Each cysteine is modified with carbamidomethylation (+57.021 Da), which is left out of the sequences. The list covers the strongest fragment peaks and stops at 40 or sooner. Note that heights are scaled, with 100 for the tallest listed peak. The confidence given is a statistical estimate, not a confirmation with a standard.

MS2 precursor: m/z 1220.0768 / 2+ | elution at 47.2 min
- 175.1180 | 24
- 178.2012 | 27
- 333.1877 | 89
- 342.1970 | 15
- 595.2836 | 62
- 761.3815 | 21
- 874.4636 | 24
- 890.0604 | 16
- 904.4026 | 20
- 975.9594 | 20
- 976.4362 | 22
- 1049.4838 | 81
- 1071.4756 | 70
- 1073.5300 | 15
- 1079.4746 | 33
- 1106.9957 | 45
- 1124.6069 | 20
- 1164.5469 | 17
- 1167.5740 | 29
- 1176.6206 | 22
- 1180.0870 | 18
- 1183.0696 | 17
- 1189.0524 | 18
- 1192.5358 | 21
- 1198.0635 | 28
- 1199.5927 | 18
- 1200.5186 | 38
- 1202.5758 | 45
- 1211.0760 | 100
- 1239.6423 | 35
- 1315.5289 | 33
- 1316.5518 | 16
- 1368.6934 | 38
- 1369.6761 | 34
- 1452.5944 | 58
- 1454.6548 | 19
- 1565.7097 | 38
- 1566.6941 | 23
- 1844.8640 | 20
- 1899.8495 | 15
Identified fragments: 1211.0760: p-18^2 | 333.1877: y3 | 1049.4838: y19^2 | 1071.4756: y9 | 595.2836: y5 | 1452.5944: y12 | 1106.9957: y20^2 | 1368.6934: b13 | 1565.7097: y13 | 1200.5186: y10 | 1239.6423: b12 | 1315.5289: y11 | 874.4636: b9 | 175.1180: y1 | 761.3815: b8 | 1124.6069: b11 | 1844.8640: b17 | 975.9594: y18^2 | 342.1970: b3
Possible identities:
- LIDFGSGALLHDEPYTDFDGTR 0.99
Chemical formula: C109H159N27O37 | Precursor mass error: +0.0 ppm | Neutral mass: 2438.139 Da | Residues whose order the peaks leave open: G5-A8, P14-D17, F18-D19, G20-T21

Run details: The sample: run type: standard. Fragmentation mode: HCD. Sample: chemically synthesised peptides.